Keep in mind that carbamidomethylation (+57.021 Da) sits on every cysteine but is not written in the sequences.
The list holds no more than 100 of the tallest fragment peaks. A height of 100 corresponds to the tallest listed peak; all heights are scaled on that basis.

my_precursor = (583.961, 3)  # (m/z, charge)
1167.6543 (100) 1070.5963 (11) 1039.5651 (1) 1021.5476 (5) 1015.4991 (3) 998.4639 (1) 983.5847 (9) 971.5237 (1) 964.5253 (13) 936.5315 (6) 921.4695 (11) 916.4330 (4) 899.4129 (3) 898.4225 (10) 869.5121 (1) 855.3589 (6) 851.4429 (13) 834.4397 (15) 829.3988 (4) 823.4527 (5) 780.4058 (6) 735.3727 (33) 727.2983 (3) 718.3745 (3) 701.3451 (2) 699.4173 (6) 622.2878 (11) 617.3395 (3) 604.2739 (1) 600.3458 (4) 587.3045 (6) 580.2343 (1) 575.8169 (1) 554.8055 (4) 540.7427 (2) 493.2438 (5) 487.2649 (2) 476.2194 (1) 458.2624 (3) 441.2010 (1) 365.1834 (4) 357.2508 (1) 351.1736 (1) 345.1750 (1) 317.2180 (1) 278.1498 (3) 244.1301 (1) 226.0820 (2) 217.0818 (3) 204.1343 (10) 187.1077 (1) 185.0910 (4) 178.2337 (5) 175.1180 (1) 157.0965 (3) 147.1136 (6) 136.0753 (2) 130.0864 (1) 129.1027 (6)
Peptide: KDTIENQSVLEQSMK
Assignment confidence: firm
Theoretical neutral mass: 1748.8615 Da; Share of listed intensity explained: 36%; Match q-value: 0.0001; Protein: ubiquitinyl hydrolase 1 (LOC113492721, A0A7E5VD15); Location: 1910-1924
Identified fragments:
ion	m/z
y1-H2O	129.1027
y1-NH3	130.0864
y1	147.1136
b2	244.1301
y2	278.1498
b3	345.1750
b6++	351.1736
y3	365.1834
b4	458.2624
y4-NH3	476.2194
y4	493.2438
b5	587.3045
y5-H2O	604.2739
y5	622.2878
b6	701.3451
y6	735.3727
b7	829.3988
y7	834.4397
b8-H2O	898.4225
b8-NH3	899.4129
b8	916.4330
y8	921.4695
b9-NH3	998.4639
b9	1015.4991

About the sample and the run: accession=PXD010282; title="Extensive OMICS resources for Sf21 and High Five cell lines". Species in the dataset: Spodoptera frugiperda and Trichoplusia ni. Sample conditions: strain: High Five; material: cells; extract: tryptic peptides, high pH reversed-phase prefractionated; method: MaxQuant Andromeda peak list, HCD FTMS. The sample was digested using trypsin. Where isotope peaks gave a fragment's charge, it was converted to its singly charged m/z.